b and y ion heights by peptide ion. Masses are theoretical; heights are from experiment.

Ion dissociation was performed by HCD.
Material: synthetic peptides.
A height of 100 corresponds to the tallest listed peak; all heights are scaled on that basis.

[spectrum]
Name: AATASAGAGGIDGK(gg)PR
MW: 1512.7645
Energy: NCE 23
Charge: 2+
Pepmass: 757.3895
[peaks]
244.129, 7 <b3>
272.172, 43 <y2>
315.166, 8 <b4>
402.198, 9 <b5>
473.235, 15 <b6>
530.257, 7 <b7>
556.794, 6 <y11++>
571.331, 21 <y4>
600.310, 17 <y12++>
601.294, 28 <b8>
635.829, 12 <y13++>
658.315, 9 <b9>
686.358, 55 <y5>
715.337, 7 <b10>
799.442, 9 <y6>
828.421, 9 <b11>
856.464, 26 <y7>
913.485, 87 <y8>
943.448, 12 <b12>
984.522, 26 <y9>
1041.544, 100 <y10>
1112.581, 34 <y11>
1199.613, 35 <y12>
1242.607, 29 <b14>
1339.660, 4 <b15>

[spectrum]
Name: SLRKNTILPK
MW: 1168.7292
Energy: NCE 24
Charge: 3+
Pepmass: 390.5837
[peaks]
147.113, 41 <y1>
201.123, 11 <b2>
235.670, 1 <y4++>
243.163, 3 <b4++>
244.166, 97 <y2>
286.194, 7 <y5++>
300.185, 38 <b5++>
343.216, 3 <y6++>
350.709, 34 <b6++>
357.250, 79 <y3>
407.251, 66 <b7++>
463.793, 100 <b8++>
470.334, 33 <y4>
485.319, 83 <b4>
512.319, 61 <b9++>
541.856, 16 <y9++>
571.381, 29 <y5>
599.362, 12 <b5>
685.424, 6 <y6>
700.410, 8 <b6>
813.494, 9 <b7>
926.578, 11 <b8>

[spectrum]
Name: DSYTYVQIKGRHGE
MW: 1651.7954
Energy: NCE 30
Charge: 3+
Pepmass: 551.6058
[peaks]
148.060, 4 <y1>
203.066, 13 <b2>
342.141, 2 <y3>
366.130, 2 <b3>
398.725, 2 <y7++>
462.754, 6 <y8++>
467.177, 2 <b4>
512.288, 20 <y9++>
555.263, 12 <y5>
593.820, 49 <y10++>
644.344, 100 <y11++>
683.358, 10 <y6>
725.875, 53 <y12++>
769.392, 3 <y13++>
796.442, 6 <y7>
924.501, 5 <y8>
1023.569, 2 <y9>